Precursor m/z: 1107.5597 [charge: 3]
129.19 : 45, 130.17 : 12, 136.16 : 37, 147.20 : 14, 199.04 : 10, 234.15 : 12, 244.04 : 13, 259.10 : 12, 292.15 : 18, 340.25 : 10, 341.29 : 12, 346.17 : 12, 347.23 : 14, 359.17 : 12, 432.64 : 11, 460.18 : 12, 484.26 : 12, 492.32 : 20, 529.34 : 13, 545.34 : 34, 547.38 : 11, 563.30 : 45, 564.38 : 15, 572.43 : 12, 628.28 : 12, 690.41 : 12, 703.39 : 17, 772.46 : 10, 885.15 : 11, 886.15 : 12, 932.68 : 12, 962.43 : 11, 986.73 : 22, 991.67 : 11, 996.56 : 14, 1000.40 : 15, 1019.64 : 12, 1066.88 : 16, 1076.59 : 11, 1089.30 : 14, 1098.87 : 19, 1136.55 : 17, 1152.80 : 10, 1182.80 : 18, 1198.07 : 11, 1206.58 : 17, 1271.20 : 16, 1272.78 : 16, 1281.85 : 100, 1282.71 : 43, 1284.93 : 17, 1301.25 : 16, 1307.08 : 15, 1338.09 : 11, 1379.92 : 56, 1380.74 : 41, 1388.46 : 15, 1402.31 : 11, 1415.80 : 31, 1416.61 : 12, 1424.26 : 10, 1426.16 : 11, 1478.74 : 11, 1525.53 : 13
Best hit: VTYKAPVPTGEVYFSESFDKGSLDGWILSK (very likely)
PTMs: none | Chemical formula: C155H230N34O47 | Monoisotopic mass: 3319.6653 Da | Precursor mass error: -2.4 ppm | Matched intensity: 45% | Cleavages seen: 11 of 29 | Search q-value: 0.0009 | Source protein: Calnexin (canx.S, Q7ZXJ1) | Protein's organism: Xenopus laevis | Observed mass: 3319.657 Da | Residues whose order the peaks leave open: V1-K4, P6-V7, P8-T9, G10-E11, V12-D24
Annotation: y23^2+ at 1281.85, y25^2+ at 1379.92, y1-18 at 129.19, b5 at 563.30, Y immonium at 136.16, b5-18 at 545.34, b4 at 492.32, y21^2+ at 1182.80, y6 at 703.39, y23-18^2+ at 1272.78, b5 13C at 564.38, b10-18 at 996.56, y1 at 147.20, y3 at 347.23, y2 at 234.15, y4 at 460.18, b11^2+ at 572.43, y5-18 at 628.28, b3-18 at 346.17, b25^2+ at 1338.09, y16^2+ or b16^2+ at 885.15

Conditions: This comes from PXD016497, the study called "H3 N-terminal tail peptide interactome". The sample material stems from Xenopus laevis. Protease used: trypsin. Precursors were fragmented using HCD; instrument: Orbitrap Fusion. MS2 resolution: low (0.5 m/z tolerance).